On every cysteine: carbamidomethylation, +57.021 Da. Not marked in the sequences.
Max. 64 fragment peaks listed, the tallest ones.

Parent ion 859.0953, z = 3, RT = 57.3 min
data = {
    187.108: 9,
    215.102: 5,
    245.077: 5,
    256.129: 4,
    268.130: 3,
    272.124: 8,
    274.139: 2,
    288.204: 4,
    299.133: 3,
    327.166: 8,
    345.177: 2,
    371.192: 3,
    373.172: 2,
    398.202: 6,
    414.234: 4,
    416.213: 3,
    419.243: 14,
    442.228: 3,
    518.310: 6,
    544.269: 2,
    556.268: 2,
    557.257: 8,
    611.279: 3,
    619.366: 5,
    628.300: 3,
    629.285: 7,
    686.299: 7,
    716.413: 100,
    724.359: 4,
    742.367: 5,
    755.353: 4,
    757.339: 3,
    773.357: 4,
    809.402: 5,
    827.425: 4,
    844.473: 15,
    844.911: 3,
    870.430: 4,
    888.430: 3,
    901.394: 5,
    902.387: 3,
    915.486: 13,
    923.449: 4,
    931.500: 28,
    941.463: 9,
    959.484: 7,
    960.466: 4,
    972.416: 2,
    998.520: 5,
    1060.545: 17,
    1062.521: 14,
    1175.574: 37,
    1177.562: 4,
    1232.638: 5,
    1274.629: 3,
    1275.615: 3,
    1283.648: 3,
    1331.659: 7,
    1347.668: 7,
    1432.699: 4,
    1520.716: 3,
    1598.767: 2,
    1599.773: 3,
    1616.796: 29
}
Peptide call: SVSAASGSIQAPSTGVDESQPTVMLR (99%)
Formula: C106H179N31O41S; Precursor error: +1.8 ppm; Cleavages seen: 18 of 25; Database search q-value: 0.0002; Protein: UBX domain-containing protein 1 (SMACR_03176, A0A8S8ZYP6); Position in protein: 332-357; Protein's organism: Sordaria macrospora; Specificity: one end was not made by the enzyme; Order not shown by the fragments: S1-V2, S6-Q10, P12-S13, L25-R26
Explained peaks: 716.413 [y6], 1175.574 [y10], 1616.796 [y15], 931.500 [y8], 1060.545 [y9], 844.473 [y7], 419.243 [y3], 187.108 [b2], 941.463 [b11-H2O], 272.124 [internal GVD], 557.257 [internal PSTGVD], 327.166 [b4-H2O], 959.484 [b11], 1331.659 [y12], 629.285 [b8-H2O], 398.202 [b5-H2O], 518.310 [y4], 742.367 [b9-H2O], 245.077 [internal DE], 619.366 [y5], 215.102 [internal VD], 288.204 [y2], 256.129 [b3-H2O], 870.430 [b10-H2O], 1432.699 [y13], 442.228 [internal PSTGV], 1274.629 [y11], 416.213 [b5], 1599.773 [y15-NH3], 888.430 [b10], 274.139 [b3], 345.177 [b4], 373.172 [internal TGVD], 1598.767 [y15-H2O]

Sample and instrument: The sample was taken from Sordaria macrospora. Sample details: strain: R19027 (wild type); genotype: wild type; genome: PRJNA391581; material: mycelium; time: 7 days; medium: BMM liquid medium; method: trypsin digestion, pH 8. The protease here was trypsin.